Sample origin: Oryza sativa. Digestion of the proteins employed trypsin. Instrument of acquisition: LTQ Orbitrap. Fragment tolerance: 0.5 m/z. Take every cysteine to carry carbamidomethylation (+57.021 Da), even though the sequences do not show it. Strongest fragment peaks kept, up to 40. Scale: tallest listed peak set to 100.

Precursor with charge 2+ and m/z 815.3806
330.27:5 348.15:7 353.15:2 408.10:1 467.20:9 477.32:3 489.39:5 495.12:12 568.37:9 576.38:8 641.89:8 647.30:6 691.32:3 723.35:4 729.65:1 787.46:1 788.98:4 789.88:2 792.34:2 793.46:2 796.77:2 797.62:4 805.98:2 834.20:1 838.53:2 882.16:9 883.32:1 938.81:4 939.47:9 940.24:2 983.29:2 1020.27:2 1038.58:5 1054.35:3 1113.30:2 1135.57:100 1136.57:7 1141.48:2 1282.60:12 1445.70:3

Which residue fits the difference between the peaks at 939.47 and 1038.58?
Subtraction gives 99.11, which matches the residue mass of valine (V) (99.07).

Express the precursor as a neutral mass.
1628.747 Da, found by subtracting 1.00728 from the m/z and multiplying the difference by 2.

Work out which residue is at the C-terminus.
Arginine, R.

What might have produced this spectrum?
SPYFPVEYASGQER
Estimated confidence: confident, 99%

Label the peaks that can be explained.
m/z 1135.57: y10
m/z 495.12: b4
m/z 1282.60: y11
m/z 939.47: y8
m/z 568.37: y10^2
m/z 467.20: a4
m/z 576.38: y5
m/z 641.89: y11^2
m/z 1136.57: y10 M+1
m/z 348.15: b3
m/z 647.30: y6
m/z 330.27: b3-18
m/z 1038.58: y9
m/z 489.39: y4
m/z 723.35: y12^2
m/z 691.32: b6
m/z 477.32: b4-18
m/z 1445.70: y12
m/z 792.34: y7-18
m/z 1141.48: b10